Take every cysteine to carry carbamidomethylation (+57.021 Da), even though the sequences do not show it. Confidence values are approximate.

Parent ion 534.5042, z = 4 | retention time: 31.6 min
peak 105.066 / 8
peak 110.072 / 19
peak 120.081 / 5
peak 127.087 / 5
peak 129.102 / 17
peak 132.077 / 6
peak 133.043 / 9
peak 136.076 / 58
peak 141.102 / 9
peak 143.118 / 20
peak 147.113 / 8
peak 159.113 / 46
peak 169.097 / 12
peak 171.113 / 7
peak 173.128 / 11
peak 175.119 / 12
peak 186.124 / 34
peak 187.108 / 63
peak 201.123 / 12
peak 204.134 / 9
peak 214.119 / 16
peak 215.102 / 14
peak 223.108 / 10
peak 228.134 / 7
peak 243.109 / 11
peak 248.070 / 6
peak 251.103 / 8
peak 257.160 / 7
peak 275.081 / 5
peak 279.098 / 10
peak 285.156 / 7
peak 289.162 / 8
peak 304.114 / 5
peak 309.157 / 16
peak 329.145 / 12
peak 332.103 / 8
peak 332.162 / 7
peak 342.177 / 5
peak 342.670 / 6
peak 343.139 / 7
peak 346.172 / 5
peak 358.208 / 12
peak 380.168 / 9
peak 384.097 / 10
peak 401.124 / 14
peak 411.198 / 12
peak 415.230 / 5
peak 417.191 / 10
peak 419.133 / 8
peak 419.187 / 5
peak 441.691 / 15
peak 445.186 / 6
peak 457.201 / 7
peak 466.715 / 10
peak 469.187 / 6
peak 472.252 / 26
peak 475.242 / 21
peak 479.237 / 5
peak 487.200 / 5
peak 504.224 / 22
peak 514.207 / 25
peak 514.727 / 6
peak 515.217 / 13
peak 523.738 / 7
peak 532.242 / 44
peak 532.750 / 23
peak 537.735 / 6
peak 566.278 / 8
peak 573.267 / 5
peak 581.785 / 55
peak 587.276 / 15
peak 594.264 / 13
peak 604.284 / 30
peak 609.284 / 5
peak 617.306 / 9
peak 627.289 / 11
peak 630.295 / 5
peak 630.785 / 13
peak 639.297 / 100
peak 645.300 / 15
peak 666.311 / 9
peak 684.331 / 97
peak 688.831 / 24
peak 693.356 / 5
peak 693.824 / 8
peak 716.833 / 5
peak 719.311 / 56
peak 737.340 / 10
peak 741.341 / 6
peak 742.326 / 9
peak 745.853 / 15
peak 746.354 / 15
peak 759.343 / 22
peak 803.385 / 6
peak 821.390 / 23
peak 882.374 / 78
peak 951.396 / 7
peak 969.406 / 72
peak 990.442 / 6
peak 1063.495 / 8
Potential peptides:
1. ISCGGGINVDVNQHPDGGPGGK: 99%
PTMs: only the fixed ones
Molecular formula: C87H139N29O32S
Calculated monoisotopic mass: 2133.9862 Da
Error: +0.7 ppm
Share of listed intensity explained: 54%
Bonds covered: 14 of 21
Source protein: Zinc finger protein 503 (ZNF503, Q96F45)
Organism: Homo sapiens
Measured neutral mass: 2133.988 Da
Residues whose order the peaks leave open: I1-S2, C3-I7, N12-Q13, P19-G20
Explained peaks:
639.297  y13(2+)
684.331  y8
187.108  y2-NH3
581.785  y12(2+)
186.124  y2-H2O
472.252  y6
514.207  b6-H2O
688.831  y14(2+)
821.390  y9
759.343  b8
143.118  internal GI-CO
110.072  Imm-H
129.102  y1-H2O
214.119  internal NV
587.276  y7
746.354  y15(2+) iso1
745.853  y15(2+)
645.300  b7
215.102  internal VD
630.785  y13-NH3(2+)
411.198  y9(2+)
358.208  y4
201.123  b2
329.145  internal NVD
173.128  a2
243.109  internal NQ
627.289  b7-H2O
466.715  y10-NH3(2+)
737.340  y15-NH3(2+)
380.168  internal NQH
133.043  Imm-C(cam)
204.134  y2
742.326  b8-NH3
617.306  a7
1063.495  y11
147.113  y1
332.103  internal CGGG
228.134  internal IN
523.738  y11-NH3(2+)
171.113  internal GI
285.156  internal GIN
457.201  internal DVNQ
342.670  y8(2+)
741.341  b8-H2O
248.070  internal SC
803.385  y9-H2O
630.295  y13-H2O(2+)
342.177  internal VNQ
275.081  internal CGG
573.267  y12-NH3(2+)
479.237  internal VNQH
415.230  y5

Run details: Source species: Homo sapiens. Sample conditions: strain: HEK293T; medium: DMEM with 10% fetal calf serum and 2 mM glutamine; method: Q Exactive, HCD, label-free. Protease: trypsin. Peptide fragmentation: HCD.